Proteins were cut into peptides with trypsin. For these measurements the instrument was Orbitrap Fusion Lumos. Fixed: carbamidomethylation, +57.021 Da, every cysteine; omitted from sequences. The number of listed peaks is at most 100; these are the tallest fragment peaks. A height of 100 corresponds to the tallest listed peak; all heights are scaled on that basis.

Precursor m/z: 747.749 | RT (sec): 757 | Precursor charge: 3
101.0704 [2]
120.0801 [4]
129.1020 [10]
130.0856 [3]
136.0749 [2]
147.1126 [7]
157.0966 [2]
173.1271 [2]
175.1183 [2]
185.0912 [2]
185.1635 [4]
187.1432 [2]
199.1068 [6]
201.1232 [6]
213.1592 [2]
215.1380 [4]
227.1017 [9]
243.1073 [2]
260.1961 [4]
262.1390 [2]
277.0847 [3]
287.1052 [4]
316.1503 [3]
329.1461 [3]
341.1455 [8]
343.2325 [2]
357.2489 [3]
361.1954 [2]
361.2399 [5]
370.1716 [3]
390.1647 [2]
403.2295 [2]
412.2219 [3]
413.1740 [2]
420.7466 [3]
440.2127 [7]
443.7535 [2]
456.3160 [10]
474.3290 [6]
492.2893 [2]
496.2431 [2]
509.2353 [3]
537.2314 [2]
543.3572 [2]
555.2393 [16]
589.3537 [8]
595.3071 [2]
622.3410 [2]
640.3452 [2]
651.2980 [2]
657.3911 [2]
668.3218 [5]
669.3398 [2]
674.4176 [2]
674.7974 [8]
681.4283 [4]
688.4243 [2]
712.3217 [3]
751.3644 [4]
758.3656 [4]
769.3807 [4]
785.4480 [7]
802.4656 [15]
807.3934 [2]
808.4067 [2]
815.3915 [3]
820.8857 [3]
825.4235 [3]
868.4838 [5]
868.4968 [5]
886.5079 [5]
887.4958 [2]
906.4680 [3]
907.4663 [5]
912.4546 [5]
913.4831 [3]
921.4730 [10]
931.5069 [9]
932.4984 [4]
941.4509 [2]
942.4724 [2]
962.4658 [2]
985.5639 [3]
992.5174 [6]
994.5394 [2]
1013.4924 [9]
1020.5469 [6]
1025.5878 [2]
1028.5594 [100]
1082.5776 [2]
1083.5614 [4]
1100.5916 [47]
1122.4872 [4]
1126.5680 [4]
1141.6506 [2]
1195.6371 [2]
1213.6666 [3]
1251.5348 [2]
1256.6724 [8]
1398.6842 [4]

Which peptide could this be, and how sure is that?
KTILSNQTVDIPENVDITLK
Confidence in the match: 99%

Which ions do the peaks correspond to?
y1 (147.1126), y2 (260.1961), y3 (361.2399), y4 (474.3290), y5 (589.3537), y6 (688.4243), y7 (802.4656), y8 (931.5069), y9 (1028.5594), y10 (1141.6506), y11 (1256.6724), b3 (343.2325), b4 (456.3160), b6 (657.3911), b7 (785.4480), b8^2+ (443.7535), b9 (985.5639), b10 (1100.5916), b11 (1213.6666), y1-H2O (129.1020), y1-NH3 (130.0856), b8-H2O (868.4838), b10-H2O (1082.5776), b10-NH3 (1083.5614), int. LS-CO (173.1271), int. TI-CO (187.1432), int. PE-CO (199.1068), int. LS (201.1232), int. TI (215.1380), int. PE (227.1017), int. NQ (243.1073), int. TVD (316.1503), int. NVD (329.1461), int. PEN (341.1455), int. PENV (440.2127), int. PENVD (555.2393), int. PENVDI (668.3218), Imm-Q (101.0704)

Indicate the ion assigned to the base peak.
m/z 1028.5594: y9, the last 9 residues (PENVDITLK), charge 1+.

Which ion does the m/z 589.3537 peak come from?
m/z 589.3537 is labelled y5, which refers to the last 5 residues (DITLK), charge 1+.

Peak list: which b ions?
b3, b4, b6, b7, b8, b9, b10 and b11.

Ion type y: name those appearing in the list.
y1, y2, y3, y4, y5, y6, y7, y8, y9, y10 and y11.